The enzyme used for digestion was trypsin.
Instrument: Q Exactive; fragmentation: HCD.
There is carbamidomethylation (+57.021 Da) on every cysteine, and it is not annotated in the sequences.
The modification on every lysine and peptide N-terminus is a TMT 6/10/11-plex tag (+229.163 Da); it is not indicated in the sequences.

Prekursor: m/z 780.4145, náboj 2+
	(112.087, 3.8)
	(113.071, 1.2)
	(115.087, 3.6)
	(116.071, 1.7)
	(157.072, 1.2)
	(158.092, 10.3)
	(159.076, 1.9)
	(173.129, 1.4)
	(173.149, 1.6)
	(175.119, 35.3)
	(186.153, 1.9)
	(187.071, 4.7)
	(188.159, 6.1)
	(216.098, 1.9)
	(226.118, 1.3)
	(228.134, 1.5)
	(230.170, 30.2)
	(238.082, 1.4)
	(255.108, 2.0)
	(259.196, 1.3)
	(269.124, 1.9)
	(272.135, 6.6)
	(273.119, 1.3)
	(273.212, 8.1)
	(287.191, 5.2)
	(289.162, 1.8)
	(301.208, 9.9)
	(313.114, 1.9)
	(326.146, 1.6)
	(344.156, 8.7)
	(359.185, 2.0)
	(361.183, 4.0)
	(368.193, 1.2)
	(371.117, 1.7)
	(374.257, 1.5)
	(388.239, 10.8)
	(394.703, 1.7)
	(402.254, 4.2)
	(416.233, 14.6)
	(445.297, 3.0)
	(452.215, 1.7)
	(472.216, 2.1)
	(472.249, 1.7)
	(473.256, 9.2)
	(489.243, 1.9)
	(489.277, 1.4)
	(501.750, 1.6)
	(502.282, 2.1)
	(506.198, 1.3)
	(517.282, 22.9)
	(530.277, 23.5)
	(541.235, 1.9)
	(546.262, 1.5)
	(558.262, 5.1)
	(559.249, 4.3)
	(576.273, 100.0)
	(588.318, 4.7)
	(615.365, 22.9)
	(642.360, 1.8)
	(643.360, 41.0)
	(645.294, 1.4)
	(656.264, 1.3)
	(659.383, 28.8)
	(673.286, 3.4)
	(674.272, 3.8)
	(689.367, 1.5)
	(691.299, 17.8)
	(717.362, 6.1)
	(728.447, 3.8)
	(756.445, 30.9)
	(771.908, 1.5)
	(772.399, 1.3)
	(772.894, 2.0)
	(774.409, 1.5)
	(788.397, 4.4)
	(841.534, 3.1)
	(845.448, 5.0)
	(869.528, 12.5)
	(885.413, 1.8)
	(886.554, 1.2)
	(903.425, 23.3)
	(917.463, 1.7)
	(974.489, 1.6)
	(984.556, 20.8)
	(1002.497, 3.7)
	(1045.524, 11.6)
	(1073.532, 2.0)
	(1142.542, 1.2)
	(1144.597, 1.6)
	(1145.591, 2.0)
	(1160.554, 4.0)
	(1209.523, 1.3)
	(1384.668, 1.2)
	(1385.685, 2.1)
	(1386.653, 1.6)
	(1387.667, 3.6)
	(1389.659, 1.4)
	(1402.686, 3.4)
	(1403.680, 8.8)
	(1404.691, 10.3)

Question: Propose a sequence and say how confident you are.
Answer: {"GEGGILIN[+0.9840]SQGER": 0.99}

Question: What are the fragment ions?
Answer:
112.09  imm(R-NH3)
158.09  y1-NH3
159.08  internal EG-CO
175.12  y1
187.07  internal EG
216.10  internal SQ
228.13  internal GGI
230.17  tag ion
255.11  internal SQG-H2O
259.20  a1
273.12  internal SQG
287.19  b1
344.16  y3-NH3
361.18  y3
388.24  a2
416.23  b2
472.22  y4-NH3
473.26  b3
489.24  y4
502.28  a4
530.28  b4
558.26  y5-H2O
559.25  y5-NH3
576.27  y5
615.37  a5
643.36  b5
673.29  y6-H2O
674.27  y6-NH3
691.30  y6
728.45  a6
756.45  b6
771.91  precursor-NH3++
841.53  a7
869.53  b7
917.46  y8
984.56  b8
1144.60  y11
1145.59  y11 iso1

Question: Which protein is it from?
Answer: Succinate dehydrogenase [ubiquinone] flavoprotein subunit, mitochondrial (Sdha, Q8K2B3), residues 313 to 325.

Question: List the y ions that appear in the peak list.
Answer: y1, y3, y4, y5, y6, y8 and y11.